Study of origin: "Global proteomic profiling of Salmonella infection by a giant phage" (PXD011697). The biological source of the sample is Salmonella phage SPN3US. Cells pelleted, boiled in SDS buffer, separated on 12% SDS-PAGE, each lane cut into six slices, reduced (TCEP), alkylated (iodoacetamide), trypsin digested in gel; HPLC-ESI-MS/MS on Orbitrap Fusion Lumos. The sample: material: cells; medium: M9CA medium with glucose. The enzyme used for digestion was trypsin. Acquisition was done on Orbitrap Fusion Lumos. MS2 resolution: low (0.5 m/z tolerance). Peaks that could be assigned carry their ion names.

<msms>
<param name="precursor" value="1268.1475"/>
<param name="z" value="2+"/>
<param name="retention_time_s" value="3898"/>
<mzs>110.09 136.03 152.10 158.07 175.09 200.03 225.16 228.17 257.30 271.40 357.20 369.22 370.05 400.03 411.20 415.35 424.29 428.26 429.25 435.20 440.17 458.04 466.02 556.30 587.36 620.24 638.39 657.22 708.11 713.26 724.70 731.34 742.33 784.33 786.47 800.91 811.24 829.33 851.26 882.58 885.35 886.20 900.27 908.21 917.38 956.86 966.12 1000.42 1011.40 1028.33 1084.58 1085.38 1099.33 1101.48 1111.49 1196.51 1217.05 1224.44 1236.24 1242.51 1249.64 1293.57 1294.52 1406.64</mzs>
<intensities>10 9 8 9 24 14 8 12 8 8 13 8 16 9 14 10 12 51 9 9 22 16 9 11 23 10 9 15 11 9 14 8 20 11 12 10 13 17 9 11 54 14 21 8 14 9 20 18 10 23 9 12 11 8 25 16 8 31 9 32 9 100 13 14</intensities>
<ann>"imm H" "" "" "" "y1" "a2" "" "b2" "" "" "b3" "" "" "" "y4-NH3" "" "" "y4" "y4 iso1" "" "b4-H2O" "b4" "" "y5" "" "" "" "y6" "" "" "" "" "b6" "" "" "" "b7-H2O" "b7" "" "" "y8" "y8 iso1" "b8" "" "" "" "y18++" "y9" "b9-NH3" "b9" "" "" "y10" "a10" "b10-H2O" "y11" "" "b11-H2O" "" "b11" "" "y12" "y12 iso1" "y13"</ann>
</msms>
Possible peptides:
1) NIETFHSAQTLPPVDVETQPGVR 0.99
Theoretical neutral mass: 2534.2765 Da
Precursor error: +1.6 ppm
Matched intensity: 67%
Observed mass: 2534.280 Da